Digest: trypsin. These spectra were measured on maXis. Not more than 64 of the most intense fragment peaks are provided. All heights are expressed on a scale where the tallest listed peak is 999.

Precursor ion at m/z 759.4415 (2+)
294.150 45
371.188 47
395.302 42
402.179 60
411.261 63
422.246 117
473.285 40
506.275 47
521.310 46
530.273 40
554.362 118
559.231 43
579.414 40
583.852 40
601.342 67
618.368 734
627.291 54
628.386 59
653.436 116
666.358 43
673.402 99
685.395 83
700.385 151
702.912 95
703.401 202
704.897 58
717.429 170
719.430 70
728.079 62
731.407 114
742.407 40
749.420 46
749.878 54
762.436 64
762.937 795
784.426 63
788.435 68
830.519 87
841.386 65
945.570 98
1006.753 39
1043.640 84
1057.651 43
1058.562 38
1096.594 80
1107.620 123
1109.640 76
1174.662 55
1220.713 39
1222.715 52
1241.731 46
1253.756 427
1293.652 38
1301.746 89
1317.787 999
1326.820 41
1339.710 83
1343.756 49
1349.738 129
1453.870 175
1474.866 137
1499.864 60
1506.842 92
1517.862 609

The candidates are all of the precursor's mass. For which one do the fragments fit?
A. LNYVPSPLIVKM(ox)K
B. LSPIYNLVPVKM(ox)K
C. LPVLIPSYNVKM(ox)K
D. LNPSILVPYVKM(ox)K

B, i.e. LSPIYNLVPVKM(ox)K. Matching the b and y ions to the spectrum gives 4 for A, 10 for B, 4 for C and 4 for D.

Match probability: 0.99
Fragment matches:
  294.150 y2+
  422.246 y3+
  521.310 y4+
  618.368 y5+
  717.429 y6+
  830.519 y7+
  1107.620 y9+
  1220.713 y10+
  702.912 y12++
  411.261 b4+
  601.342 y5-NH3+
  653.436 y6-CH4SO+
  784.426 b7-NH3+